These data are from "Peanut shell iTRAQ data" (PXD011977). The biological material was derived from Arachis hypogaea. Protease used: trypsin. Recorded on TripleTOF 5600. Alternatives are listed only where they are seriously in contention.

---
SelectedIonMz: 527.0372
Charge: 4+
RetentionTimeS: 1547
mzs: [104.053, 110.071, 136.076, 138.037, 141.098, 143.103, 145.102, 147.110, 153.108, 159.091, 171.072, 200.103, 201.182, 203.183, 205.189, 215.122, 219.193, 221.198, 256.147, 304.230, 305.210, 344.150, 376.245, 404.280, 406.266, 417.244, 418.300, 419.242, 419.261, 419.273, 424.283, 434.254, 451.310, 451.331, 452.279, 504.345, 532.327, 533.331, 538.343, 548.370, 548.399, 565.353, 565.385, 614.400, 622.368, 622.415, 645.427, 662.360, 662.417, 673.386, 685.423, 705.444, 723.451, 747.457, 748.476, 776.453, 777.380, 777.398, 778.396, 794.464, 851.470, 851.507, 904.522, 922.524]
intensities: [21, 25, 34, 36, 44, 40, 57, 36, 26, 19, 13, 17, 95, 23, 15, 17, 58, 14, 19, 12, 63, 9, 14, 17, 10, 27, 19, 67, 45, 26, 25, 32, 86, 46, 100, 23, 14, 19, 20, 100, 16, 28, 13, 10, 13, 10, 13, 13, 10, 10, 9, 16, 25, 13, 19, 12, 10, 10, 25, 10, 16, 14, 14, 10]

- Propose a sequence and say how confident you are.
  [+304.2054]-FIGTAGAASTMMNPK[+304.2054] (99%)

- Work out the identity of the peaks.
  548.370 (y2); 452.279 (b1); 451.310 (y1); 305.210 (cleaved tag); 424.283 (a1); 104.053 (Imm-M); 200.103 (internal AGA); 851.507 (b6); 904.522 (b7-H2O); 776.453 (b5-H2O); 794.464 (b5); 922.524 (b7); 662.417 (y3)

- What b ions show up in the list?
  b1, b5, b6 and b7.

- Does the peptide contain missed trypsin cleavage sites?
  Zero.

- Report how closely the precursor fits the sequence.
  That is an error of -3.5 ppm, since the calculated m/z is 527.0390.